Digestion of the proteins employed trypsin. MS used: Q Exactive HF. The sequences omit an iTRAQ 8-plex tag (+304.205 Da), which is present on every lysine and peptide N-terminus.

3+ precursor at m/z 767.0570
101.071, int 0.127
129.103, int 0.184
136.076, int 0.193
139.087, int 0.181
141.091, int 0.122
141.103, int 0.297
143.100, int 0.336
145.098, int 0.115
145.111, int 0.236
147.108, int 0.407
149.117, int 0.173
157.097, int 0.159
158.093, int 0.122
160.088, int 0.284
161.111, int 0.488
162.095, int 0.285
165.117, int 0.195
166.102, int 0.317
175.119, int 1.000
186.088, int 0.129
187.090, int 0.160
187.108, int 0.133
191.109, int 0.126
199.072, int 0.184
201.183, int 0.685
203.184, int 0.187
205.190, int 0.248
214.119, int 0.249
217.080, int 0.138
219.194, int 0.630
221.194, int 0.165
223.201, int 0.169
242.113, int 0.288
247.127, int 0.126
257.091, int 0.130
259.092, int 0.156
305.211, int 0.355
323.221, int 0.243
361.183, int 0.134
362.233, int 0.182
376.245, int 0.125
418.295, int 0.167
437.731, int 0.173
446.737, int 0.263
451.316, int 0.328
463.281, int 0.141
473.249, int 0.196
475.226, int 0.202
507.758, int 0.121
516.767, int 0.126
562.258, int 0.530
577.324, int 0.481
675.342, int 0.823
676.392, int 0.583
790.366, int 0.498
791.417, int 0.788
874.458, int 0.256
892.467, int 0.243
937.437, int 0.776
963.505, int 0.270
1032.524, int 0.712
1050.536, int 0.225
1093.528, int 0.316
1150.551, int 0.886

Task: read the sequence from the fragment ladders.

Precursor (3+) at m/z 767.0570: neutral mass 2298.149 Da.

y ions: C-terminus first, starting mass water plus a proton (19.018):
y1 175.119: +156.101 = R
y 361.183: +186.064 = a gap consistent with W, or A + D, or E + G
y 475.226: +114.043 = N
y 562.258: +87.032 = S
y 675.342: +113.084 = L/I
y 790.366: +115.024 = D
y 937.437: +147.071 = F
y 1093.528: +156.091 = a gap consistent with R, or G + V
y 1150.551: +57.023 = G
Interval from the last y ion to the full peptide (MH+): 1148.61 = a gap, not read here

b ions, from the N-terminus, starting at a proton (1.007):
b1 362.233: +361.226 = G with the terminal +304.21
b2 463.281: +101.048 = T
b 577.324: +114.043 = maybe N, or G + G
b 676.392: +99.068 = V
b 791.417: +115.025 = D
b 892.467: +101.050 = T
b 963.505: +71.038 = A
b 1050.536: +87.031 = S

Given the precursor mass, the b ion at 1050.536 and the y ion at 1150.551 break bonds that are 99.08 apart: V

Result: GT(114.043 Da)VDTASVG(156.091 Da)FDLSN(186.064 Da)R, incomplete where a mass is shown. Mass does not tell L from I, so L stands for either.

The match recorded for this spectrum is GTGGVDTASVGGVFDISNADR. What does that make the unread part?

GG accounts for the 114.043 gap (calc. 114.043).
GV accounts for the 156.091 gap (calc. 156.090).
AD accounts for the 186.064 gap (calc. 186.064).
Total: 2298.139 Da calculated, 2298.149 Da from the precursor.

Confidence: almost certain, 99%
Fragment ions:
129.103	internal-GV-28
157.097	internal-GV
158.093	y1-17
175.119	y1
186.088	internal-NA
187.108	internal-SV
199.072	internal-DT-18
214.119	internal-GGV
217.080	internal-DT
305.211	cleaved tag
361.183	y3
362.233	b1
463.281	b2
475.226	y4
562.258	y5
577.324	b4
675.342	y6
676.392	b5
790.366	y7
791.417	b6
874.458	b7-18
892.467	b7
937.437	y8
963.505	b8
1032.524	b9-18
1050.536	b9
1093.528	y10
1150.551	y11